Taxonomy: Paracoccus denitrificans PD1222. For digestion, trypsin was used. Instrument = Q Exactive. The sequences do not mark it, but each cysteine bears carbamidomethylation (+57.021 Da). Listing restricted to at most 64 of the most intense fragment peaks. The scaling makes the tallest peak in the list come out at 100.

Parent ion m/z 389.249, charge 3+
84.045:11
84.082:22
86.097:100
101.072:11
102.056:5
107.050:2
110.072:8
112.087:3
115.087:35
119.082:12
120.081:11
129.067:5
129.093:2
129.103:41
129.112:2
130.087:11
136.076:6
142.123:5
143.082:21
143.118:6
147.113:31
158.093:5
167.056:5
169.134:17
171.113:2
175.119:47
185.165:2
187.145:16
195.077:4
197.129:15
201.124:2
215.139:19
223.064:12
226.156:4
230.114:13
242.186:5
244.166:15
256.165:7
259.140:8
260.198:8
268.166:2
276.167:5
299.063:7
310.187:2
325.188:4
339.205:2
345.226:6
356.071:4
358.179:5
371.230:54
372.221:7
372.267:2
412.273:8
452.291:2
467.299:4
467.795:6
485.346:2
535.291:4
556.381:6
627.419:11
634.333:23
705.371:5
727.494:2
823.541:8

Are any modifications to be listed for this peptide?
The answer is no.

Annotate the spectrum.
147.113 is y(1) +K | 244.166 is y(2) +P | 485.346 is y(4) +LK | 556.381 is y(5) +A | 627.419 is y(6) +A | 823.541 is y(8) +PV | 412.273 is y(8)²⁺ | 215.139 is b(2) +IT | 129.103 is y(1)-H2O | 130.087 is y(1)-NH3 | 226.156 is y(2)-H2O | 467.795 is y(9)-NH3²⁺ | 197.129 is b(2)-H2O | 325.188 is b(3)-H2O | 187.145 is a(2) | 256.165 is internal-AAL | 268.166 is internal-PVA | 339.205 is internal-PVAA | 84.045 is immonium Q-NH3 | 84.082 is immonium K-NH3 | 86.097 is immonium L/I | 101.072 is immonium Q

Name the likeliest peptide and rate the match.
ITQPVAALKPK (high)

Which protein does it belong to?
Transcriptional regulator, TetR family (Pden_0668, A1AZT6), residues 132 to 142.